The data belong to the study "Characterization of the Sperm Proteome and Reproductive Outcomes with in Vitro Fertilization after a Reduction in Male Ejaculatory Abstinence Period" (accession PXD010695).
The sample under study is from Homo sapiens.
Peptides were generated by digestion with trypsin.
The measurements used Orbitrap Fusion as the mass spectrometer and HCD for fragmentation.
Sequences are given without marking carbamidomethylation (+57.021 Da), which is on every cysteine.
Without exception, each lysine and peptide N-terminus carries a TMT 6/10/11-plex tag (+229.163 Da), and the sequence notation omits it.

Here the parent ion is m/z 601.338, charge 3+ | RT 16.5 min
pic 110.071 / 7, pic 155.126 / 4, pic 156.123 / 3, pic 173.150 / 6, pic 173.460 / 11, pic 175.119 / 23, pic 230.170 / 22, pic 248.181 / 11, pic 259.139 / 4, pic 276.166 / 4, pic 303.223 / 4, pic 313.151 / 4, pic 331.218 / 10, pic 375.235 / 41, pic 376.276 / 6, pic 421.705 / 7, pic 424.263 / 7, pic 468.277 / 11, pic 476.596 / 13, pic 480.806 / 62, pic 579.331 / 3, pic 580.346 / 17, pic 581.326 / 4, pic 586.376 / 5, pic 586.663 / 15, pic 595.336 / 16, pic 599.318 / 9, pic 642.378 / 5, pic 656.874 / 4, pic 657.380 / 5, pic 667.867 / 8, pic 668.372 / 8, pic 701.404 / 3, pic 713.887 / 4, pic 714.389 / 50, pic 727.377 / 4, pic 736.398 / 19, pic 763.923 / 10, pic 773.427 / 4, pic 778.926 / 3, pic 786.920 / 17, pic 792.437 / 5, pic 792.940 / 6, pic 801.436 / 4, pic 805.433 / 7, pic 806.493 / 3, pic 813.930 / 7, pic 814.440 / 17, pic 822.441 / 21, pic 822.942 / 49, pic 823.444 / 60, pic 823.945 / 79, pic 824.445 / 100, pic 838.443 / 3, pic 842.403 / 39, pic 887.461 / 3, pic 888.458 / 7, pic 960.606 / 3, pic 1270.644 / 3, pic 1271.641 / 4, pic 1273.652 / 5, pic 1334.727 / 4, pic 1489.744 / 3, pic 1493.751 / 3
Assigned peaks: {"175.119": "y_1 +R", "276.166": "y_2 +T", "375.235": "y_3 +V", "424.263": "y_5++ +KD", "960.606": "y_6 +L", "480.806": "y_6++", "1334.727": "y_9 +MQD", "667.867": "y_9++", "736.398": "y_10++ +H", "331.218": "b_1 +T", "468.277": "b_2 +H", "599.318": "b_3 +M", "727.377": "b_4 +Q", "842.403": "b_5 +D", "421.705": "b_5++", "656.874": "b_7++ +LK", "714.389": "b_8++ +D", "763.923": "b_9++ +V", "814.440": "b_10++ +T", "259.139": "y_2-NH3", "303.223": "a_1", "595.336": "prec-H2O+++", "586.376": "internal-DLK", "701.404": "internal-DLKD", "110.071": "imm H", "230.170": "intact tag", "657.380": "b_7++ iso1", "668.372": "y_9++ iso1"}
Call: THMQDLKDVTR (prob. 0.99)
Modified residues: only the fixed ones; Elemental formula: C71[13C]8H134N20[15N]2O23S; Calculated monoisotopic mass: 1800.9922 Da; Share of listed intensity explained: 45%; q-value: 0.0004